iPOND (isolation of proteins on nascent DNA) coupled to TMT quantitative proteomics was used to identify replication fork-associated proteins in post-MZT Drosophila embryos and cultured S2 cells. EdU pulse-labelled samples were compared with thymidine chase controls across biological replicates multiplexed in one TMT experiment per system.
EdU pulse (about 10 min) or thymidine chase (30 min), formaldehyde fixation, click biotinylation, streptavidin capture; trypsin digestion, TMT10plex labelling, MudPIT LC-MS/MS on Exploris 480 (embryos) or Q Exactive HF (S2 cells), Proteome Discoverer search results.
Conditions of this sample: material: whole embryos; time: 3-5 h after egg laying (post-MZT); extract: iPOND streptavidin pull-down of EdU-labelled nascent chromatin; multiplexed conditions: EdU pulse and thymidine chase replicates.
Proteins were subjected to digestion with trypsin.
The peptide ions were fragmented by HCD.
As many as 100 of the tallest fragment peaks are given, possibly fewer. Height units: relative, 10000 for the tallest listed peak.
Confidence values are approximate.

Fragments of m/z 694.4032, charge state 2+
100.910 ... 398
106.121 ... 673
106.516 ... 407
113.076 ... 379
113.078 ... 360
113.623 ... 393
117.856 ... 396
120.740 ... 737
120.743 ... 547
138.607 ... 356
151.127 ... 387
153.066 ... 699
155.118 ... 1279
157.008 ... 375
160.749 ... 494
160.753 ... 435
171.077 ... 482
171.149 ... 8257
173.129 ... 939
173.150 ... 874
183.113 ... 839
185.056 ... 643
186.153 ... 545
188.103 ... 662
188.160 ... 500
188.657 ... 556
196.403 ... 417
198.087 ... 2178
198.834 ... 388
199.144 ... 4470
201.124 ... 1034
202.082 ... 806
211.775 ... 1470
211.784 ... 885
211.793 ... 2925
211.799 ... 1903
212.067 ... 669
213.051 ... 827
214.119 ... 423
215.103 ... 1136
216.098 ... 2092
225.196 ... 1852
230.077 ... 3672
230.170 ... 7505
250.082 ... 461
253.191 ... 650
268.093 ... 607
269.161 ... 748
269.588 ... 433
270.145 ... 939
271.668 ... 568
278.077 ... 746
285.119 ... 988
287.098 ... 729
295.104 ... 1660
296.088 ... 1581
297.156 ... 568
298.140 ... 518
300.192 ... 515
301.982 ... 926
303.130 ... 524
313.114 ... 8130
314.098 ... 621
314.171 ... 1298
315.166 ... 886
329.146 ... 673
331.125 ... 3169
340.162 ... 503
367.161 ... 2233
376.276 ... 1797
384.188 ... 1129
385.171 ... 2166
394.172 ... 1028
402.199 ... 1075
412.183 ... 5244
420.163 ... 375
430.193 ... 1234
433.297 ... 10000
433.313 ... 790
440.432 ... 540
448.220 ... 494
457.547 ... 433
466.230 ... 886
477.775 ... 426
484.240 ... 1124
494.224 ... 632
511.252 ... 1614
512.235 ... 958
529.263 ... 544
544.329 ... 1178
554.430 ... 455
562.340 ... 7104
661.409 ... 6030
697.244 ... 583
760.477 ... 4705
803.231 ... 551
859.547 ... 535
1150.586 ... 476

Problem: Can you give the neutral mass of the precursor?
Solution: (m/z − 1.00728) × 2 = 1386.792 Da.

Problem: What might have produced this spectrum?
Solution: {"VVDNTVVVEGK[TMT6plex]": "near certain"}

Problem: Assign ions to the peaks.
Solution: a2 (171.149); b2 (199.144); cleaved tag (230.170); internal NTV-H2O (297.156); internal TVV (300.192); internal DNT-H2O (313.114); b3 (314.171); internal NTV (315.166); internal VDN (329.146); internal DNT (331.125); y1 (376.276); internal VDNT (430.193); y2 (433.297); b5-H2O (511.252); b5-NH3 (512.235); b5 (529.263); y3-H2O (544.329); y3 (562.340); y4 (661.409); y5 (760.477); y6 (859.547)

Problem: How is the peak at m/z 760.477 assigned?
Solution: m/z 760.477 is y5: the last 5 residues (VVEGK), charge 1+.

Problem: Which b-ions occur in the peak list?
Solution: b2, b3 and b5.

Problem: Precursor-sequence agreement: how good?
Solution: Calculation gives m/z 694.4033, hence an error of -0.2 ppm.

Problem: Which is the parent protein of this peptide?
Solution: Heat shock protein 27 (Hsp27, P02518), residues 108 to 118.